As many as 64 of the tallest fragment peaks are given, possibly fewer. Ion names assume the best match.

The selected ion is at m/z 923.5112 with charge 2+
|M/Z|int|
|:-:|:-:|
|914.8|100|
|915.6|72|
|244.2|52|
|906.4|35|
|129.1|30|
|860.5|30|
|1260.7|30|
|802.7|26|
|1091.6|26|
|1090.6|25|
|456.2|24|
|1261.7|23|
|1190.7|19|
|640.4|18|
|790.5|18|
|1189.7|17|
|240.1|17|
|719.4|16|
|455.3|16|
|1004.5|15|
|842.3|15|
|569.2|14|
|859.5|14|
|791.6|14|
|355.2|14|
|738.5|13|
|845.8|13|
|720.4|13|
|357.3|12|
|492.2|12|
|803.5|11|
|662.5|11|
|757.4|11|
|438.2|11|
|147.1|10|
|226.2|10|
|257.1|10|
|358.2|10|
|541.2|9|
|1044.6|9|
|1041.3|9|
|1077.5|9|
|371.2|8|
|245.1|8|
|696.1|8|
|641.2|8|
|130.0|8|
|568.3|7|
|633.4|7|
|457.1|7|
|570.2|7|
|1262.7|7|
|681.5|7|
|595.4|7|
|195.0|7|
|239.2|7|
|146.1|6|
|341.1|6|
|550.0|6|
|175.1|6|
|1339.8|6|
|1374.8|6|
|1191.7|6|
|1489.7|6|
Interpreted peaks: 147.1 y1; 244.2 y2; 357.3 y3; 456.2 y4; 738.5 y12^2; 371.2 b3; 595.4 b5; 550.0 b9^2; 696.1 b11^2; 1489.7 b12; 129.1 y1-H2O; 226.2 y2-H2O; 438.2 y4-H2O; 859.5 y14^2 or y7-NH3; 914.8 precursor-H2O^2; 457.1 y4 iso1
Suggested sequence: KIEHSFEVKEYVLPK
Posterior probability: 99%
Modified residues: none
Molecular formula: C87H136N20O24
Calculated monoisotopic mass: 1845.0036 Da
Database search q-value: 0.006
Measured neutral mass: 1845.008 Da

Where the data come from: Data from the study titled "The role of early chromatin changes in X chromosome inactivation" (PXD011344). In terms of species, the sample is from Mus musculus. Recorded for this sample: strain: TX1072 female embryonic stem cell line or derived clone; material: embryonic stem cell nuclear extract; extract: anti-FLAG immunoprecipitation, on-bead digest. Digest: trypsin. Setup: Orbitrap Fusion, HCD. Expect fragment mass errors of up to 0.5 m/z.